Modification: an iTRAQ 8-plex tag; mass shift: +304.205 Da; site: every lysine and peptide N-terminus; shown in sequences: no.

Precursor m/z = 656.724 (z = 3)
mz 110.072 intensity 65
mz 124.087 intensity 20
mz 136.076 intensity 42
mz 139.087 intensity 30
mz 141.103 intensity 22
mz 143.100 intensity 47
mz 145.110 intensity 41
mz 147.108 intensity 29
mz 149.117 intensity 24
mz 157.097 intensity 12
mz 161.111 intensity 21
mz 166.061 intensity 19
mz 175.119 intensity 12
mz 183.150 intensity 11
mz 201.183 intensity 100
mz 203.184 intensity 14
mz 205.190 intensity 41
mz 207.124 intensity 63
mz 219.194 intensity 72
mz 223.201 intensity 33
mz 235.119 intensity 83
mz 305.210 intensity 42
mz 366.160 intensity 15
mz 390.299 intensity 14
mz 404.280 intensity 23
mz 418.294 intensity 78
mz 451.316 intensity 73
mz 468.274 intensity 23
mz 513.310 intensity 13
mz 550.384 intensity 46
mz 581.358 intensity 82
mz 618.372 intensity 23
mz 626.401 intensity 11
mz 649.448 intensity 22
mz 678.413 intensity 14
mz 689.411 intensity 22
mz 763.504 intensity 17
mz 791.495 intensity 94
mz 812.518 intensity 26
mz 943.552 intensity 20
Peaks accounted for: y1 = 451.316; y2 = 550.384; y3 = 649.448; y4 = 812.518; y5 = 943.552; b1 = 418.294; b2 = 581.358; b3 = 678.413; b4 = 791.495; b6++ = 513.310; a1 = 390.299; internal-PH-CO = 207.124; internal-PH = 235.119; internal-PHM = 366.160; Imm-H = 110.072; Imm-Y = 136.076; intact tag = 305.210
Interpretation: IYPLPHMYVVK - 99%
Molecular formula: C81[13C]14H150N20[15N]2O20S | Explained intensity: 54% | Precursor neutral mass: 1967.150 Da

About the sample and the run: Sample: Acanthochromis polyacanthus. Sample details: material: whole brain; time: juvenile, 5 weeks old; extract: protein, tryptic peptides, SCX fractionated; mixed channels: control and elevated CO2 (short-term, long-term, inter-generational) for sensitive and tolerant parental phenotypes. Proteins were proteolysed with trypsin. The peptides were measured on Q Exactive HF.